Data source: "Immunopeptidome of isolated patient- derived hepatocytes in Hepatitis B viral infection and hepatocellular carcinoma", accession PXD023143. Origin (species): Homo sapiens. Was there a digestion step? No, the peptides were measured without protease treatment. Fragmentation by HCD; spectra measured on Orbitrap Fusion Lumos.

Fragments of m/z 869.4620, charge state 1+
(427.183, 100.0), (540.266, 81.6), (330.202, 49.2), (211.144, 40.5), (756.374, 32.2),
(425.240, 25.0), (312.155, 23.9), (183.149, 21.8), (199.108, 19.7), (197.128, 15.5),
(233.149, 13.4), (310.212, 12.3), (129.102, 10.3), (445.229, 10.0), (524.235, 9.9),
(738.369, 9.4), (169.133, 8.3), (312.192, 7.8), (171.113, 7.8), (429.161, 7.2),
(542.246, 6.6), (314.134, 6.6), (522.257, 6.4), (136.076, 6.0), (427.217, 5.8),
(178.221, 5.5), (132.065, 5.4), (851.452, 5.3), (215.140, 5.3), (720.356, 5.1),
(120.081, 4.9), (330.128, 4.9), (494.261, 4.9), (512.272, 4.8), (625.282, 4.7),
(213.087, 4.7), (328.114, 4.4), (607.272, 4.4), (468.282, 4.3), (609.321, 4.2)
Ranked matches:
- LPVDDPTL (firm, 99%)
Modifications: none
Chemical formula: C39H64N8O14
Calculated monoisotopic mass: 868.4542 Da
Mass error: +0.6 ppm
Explained intensity: 92%
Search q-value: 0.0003
Residues whose order the peaks leave open: none
Marked peaks:
ion	m/z
PV-CO internal	169.133
PT-CO internal	171.113
a2	183.149
PV internal	197.128
PT internal	199.108
b2	211.144
DP internal	213.087
y2-H2O	215.140
y2	233.149
b3	310.212
PVD internal	312.155
y3-H2O	312.192
DPT internal	314.134
DDP internal	328.114
VDD internal	330.128
y3	330.202
b4	425.240
PVDD internal	427.183
y4-H2O	427.217
DDPT internal	429.161
y4	445.229
a5	512.272
b5-H2O	522.257
PVDDP internal	524.235
b5	540.266
y5-H2O	542.246
PVDDPT internal	625.282
b7-H2O	720.356
b7	738.369
y7	756.374
p-H2O	851.452